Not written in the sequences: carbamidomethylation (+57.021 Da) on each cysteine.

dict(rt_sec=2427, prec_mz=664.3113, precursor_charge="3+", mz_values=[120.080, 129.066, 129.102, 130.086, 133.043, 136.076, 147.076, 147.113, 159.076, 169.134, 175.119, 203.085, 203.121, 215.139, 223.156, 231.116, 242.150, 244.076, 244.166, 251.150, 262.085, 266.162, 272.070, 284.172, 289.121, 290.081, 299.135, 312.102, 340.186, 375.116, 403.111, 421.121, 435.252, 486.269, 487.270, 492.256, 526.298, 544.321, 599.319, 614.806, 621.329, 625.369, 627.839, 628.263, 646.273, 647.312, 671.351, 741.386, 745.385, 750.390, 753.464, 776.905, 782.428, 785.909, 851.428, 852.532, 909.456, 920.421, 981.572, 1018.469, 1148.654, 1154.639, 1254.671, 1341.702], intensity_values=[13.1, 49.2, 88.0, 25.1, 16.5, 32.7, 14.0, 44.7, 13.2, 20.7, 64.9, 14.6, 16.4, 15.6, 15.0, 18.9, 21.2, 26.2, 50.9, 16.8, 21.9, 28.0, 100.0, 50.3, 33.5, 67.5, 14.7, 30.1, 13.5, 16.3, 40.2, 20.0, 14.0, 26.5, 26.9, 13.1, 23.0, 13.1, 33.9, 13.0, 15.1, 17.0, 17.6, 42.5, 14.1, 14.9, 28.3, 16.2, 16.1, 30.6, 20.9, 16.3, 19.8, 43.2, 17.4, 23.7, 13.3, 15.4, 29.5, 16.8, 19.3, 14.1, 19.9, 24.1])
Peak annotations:
ion	m/z
y1 +K	147.113
y2 +H	284.172
y4 +LE	526.298
y5 +V	625.369
y6 +K	753.464
y7 +V	852.532
y8 +E	981.572
y11 +GSE	1254.671
y11^2+	627.839
y12 +S	1341.702
y12^2+	671.351
y14^2+ +GT	750.390
y15^2+ +A	785.909
y16^2+ +M	851.428
b2 +EC	290.081
b3 +M	421.121
y1-18	129.102
y1-17	130.086
y2-18	266.162
y14-18^2+	741.386
y15-18^2+	776.905
b2-18	272.070
b3-18	403.111
a2	262.085
int AG	129.066
int GT	159.076
int MA	203.085
immonium C(cam)	133.043
Leading candidate: ECMAGTSGSEEVKVLEHK (very high, 99%)
Modifications: only the fixed ones
Molecular formula: C81H135N23O31S2
Theoretical neutral mass: 1989.9136 Da
Error: -0.8 ppm
From protein: Kinectin (KTN1, Q86UP2)
Taxon: Homo sapiens
Precursor neutral mass: 1989.912 Da
Order not shown by the fragments: E1-C2, G5-T6, G8-E10, L15-E16

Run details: Species: Homo sapiens. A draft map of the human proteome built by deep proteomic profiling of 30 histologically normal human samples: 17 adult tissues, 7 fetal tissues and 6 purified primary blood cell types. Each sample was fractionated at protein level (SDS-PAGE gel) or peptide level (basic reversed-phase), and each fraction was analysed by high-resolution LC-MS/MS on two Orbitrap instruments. Sample conditions: clinical group: histologically normal; time: fetal; material: liver; extract: basic reversed-phase peptide fractionation; method: basic reversed-phase fractionation, LTQ Orbitrap Elite; fraction: 09. Protease for the digest: trypsin. MS2 fragmentation method: HCD.